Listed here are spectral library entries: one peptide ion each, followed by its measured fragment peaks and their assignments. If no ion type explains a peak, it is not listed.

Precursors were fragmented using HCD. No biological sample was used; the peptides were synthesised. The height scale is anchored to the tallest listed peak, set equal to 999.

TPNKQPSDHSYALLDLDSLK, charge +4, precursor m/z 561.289
110.071 (21) "imm. H" / 129.102 (67) "y(1)-H2O" / 130.086 (26) "y(1)-NH3" / 136.076 (64) "imm. Y" / 147.113 (74) "y(1)" / 157.133 (17) "internal AL-CO" / 171.113 (32) "a(2)" / 173.129 (16) "internal SL-CO" / 183.113 (17) "internal SL-H2O" / 185.128 (17) "internal AL"
199.108 (44) "b(2)" / 199.180 (33) "internal LL-CO" / 201.123 (105) "internal SL" / 212.103 (14) "internal PN" / 227.175 (12) "internal LL" / 229.118 (108) "internal LD" / 260.197 (51) "y(2)" / 288.173 (16) "y(5)++" / 295.140 (13) "b(3)-H2O" / 298.139 (26) "internal LDS-H2O"
316.151 (24) "internal LDS" / 322.139 (13) "internal SYA" / 340.197 (20) "internal PNK" / 342.201 (16) "internal LLD" / 344.146 (27) "internal DLD" / 347.229 (123) "y(3)" / 402.230 (40) "y(7)++" / 419.194 (19) "b(11)+++" / 431.176 (62) "internal DLDS" / 441.245 (39) "b(4)"
442.874 (22) "b(12)+++" / 444.246 (17) "y(4)-H2O" / 462.256 (237) "y(4)" / 503.241 (31) "b(9)++" / 537.751 (61) "b(10)-H2O++" / 546.757 (129) "b(10)++" / 551.295 (22) "b(5)-H2O" / 569.306 (54) "b(5)" / 575.340 (265) "y(5)" / 619.284 (117) "b(11)-H2O++"
628.289 (213) "b(11)++" / 654.802 (133) "b(12)-H2O++" / 655.300 (154) "b(12)-NH3++" / 663.807 (999) "b(12)++" / 672.353 (38) "y(6)-H2O" / 690.367 (744) "y(6)" / 711.344 (74) "b(13)-H2O++" / 711.843 (91) "b(13)-NH3++" / 720.349 (443) "b(13)++" / 776.888 (20) "b(14)++"
777.393 (24) "b(14)++ isotope" / 803.451 (240) "y(7)" / 834.405 (54) "b(15)++" / 916.538 (28) "y(8)"
ID confidence: 99%

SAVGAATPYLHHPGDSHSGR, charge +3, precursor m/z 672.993
129.101 (22) "internal VG-CO" / 131.081 (57) "a(2)" / 157.097 (21) "internal VG" / 159.077 (179) "b(2)" / 171.112 (15) "internal AV" / 173.091 (14) "internal AT" / 175.119 (22) "y(1)" / 228.133 (35) "internal AVG" / 240.135 (17) "b(3)-H2O" / 258.145 (108) "b(3)"
287.171 (14) "a(4)" / 297.156 (36) "b(4)-H2O" / 299.171 (17) "internal AVGA" / 301.152 (18) "internal GAAT" / 315.166 (59) "b(4)" / 341.181 (30) "internal AATP" / 358.208 (29) "a(5)" / 368.192 (56) "b(5)-H2O" / 386.203 (61) "b(5)" / 406.686 (51) "y(8)++"
429.243 (19) "a(6)" / 439.229 (39) "b(6)-H2O" / 457.242 (36) "b(6)" / 475.215 (15) "y(9)++" / 511.264 (14) "internal PYLH" / 540.275 (26) "b(7)-H2O" / 543.265 (55) "y(5)" / 543.751 (26) "y(10)++" / 544.255 (29) "y(10)++ isotope" / 558.287 (38) "b(7)"
587.279 (116) "y(17)+++" / 600.288 (37) "y(11)++" / 620.306 (394) "y(18)+++" / 648.324 (31) "internal PYLHH" / 666.990 (127) "parent-H2O+++" / 730.346 (571) "y(13)++" / 771.860 (19) "y(14)-H2O++" / 772.375 (24) "b(16)-H2O++" / 780.868 (345) "y(14)++" / 807.386 (52) "y(15)-H2O++"
812.365 (163) "y(8)" / 816.388 (395) "y(15)++" / 842.893 (20) "y(16)-H2O++" / 851.904 (184) "y(16)++" / 871.407 (88) "y(17)-H2O++" / 880.416 (999) "y(17)++" / 921.445 (13) "y(18)-NH3++" / 929.953 (163) "y(18)++" / 949.428 (69) "y(9)" / 1086.491 (32) "y(10)"
ID confidence: 99%